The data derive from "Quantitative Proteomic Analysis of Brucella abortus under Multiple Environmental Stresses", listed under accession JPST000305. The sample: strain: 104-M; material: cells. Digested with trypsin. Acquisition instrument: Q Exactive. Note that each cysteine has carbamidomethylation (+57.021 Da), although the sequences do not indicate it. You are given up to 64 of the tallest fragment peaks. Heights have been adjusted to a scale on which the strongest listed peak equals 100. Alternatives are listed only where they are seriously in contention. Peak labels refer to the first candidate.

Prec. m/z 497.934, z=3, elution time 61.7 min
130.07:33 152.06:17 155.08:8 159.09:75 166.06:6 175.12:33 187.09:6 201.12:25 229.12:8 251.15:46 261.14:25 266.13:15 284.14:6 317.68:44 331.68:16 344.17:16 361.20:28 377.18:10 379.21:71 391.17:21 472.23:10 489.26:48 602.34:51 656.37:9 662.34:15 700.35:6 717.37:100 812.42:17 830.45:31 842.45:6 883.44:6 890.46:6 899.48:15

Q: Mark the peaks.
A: 175.12 = y1, 361.20 = y2, 489.26 = y3, 602.34 = y4, 717.37 = y5, 830.45 = y6, 251.15 = b2, 379.21 = b3, 662.34 = b5, 331.68 = b5^2, 890.46 = b7, 344.17 = y2-NH3, 472.23 = y3-NH3, 201.12 = int(LD-CO), 229.12 = int(LD), 266.13 = int(HQ), 284.14 = int(PW), 159.09 = imm W

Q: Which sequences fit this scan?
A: IHQPWLDLQWR
Probability correct: 99%

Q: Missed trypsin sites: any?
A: No missed cleavages.

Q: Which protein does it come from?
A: Glutathione S-transferase family protein (BruAb1_0721, Q57E38), residues 119 to 129.

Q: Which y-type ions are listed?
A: y1, y2, y3, y4, y5 and y6.

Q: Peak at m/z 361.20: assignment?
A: m/z 361.20, ion y2, the last 2 residues (WR), charge 1+.